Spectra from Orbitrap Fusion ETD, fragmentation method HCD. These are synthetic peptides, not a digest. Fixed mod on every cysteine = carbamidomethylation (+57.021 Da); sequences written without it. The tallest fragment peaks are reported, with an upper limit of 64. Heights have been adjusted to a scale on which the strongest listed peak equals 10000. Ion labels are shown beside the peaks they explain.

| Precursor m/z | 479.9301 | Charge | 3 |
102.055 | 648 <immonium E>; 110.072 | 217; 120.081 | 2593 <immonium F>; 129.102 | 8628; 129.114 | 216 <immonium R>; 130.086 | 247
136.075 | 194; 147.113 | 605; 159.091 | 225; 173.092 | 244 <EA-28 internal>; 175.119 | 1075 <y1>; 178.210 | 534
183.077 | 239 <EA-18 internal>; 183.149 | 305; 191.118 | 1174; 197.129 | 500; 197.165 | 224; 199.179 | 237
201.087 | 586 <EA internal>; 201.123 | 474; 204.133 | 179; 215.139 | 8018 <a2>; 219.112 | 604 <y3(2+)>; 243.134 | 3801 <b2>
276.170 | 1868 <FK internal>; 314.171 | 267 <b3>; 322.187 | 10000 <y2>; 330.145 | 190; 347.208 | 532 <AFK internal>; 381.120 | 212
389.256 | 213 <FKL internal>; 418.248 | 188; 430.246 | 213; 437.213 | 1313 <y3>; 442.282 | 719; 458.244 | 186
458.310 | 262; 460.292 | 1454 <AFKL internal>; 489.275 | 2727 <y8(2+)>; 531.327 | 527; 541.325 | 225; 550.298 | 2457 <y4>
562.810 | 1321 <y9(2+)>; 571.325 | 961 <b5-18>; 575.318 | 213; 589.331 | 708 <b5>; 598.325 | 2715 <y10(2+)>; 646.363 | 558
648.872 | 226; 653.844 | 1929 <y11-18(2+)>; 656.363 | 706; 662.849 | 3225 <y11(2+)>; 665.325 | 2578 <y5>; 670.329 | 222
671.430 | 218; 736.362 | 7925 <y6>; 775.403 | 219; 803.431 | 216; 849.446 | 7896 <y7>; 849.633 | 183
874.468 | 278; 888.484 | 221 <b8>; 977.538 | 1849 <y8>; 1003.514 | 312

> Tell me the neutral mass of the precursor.
Subtract 1.00728 from the m/z and multiply the result by 3: 1436.768 Da.

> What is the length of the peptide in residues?
12 residues.

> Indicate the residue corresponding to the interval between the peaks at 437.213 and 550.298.
Taking the difference yields 113.085, in agreement with leucine or isoleucine (L/I), residue mass 113.084.

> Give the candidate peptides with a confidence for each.
LEAFKLADLDFR
Match probability: 0.99

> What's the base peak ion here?
Ion y2 is the peak at m/z 322.187: the last 2 residues (FR), charge 1+.